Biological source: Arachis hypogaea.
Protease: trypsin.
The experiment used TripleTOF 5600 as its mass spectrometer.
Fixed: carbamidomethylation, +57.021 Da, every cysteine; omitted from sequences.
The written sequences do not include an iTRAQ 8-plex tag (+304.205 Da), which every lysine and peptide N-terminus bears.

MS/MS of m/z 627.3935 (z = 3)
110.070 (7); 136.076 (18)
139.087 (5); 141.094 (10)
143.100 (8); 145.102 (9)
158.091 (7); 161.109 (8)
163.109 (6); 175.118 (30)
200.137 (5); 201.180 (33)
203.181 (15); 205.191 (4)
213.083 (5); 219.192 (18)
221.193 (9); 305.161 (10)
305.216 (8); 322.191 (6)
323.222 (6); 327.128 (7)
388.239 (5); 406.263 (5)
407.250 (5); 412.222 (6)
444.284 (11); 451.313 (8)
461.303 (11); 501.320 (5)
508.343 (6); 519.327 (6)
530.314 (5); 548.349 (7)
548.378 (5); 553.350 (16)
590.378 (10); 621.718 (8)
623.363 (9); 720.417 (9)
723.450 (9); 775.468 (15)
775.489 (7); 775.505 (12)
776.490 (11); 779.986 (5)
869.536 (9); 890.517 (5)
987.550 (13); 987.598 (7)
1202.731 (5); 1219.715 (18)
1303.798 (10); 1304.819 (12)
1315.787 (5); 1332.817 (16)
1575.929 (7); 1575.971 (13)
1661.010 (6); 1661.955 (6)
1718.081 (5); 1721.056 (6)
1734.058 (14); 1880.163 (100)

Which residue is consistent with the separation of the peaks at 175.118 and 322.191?
Observed 147.073, residue mass 147.068, matched to phenylalanine (F).

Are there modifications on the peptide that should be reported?
No modification to report.

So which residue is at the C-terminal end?
R, arginine.

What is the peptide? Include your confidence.
RKPDNIIIFR
Confidence in the match: almost certain, 99%
Also possible: none close

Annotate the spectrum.
158.091 -> y1-NH3 | 175.118 -> y1 | 305.161 -> y2-NH3 | 322.191 -> y2 | 327.128 -> internal PDN | 388.239 -> y6^2+ | 461.303 -> b1 | 548.349 -> y4 | 553.350 -> b4^2+ | 621.718 -> p-NH3^3+ | 723.450 -> b7^2+ | 775.489 -> y6 | 779.986 -> b8^2+ | 890.517 -> y7 | 987.550 -> y8 | 1202.731 -> b5-NH3 | 1219.715 -> b5 | 1304.819 -> a6 | 1315.787 -> b6-NH3 | 1332.817 -> b6 | 1880.163 -> p

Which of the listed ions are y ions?
y1, y2, y4, y6, y7 and y8.

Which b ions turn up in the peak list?
b1, b4, b5, b6, b7 and b8.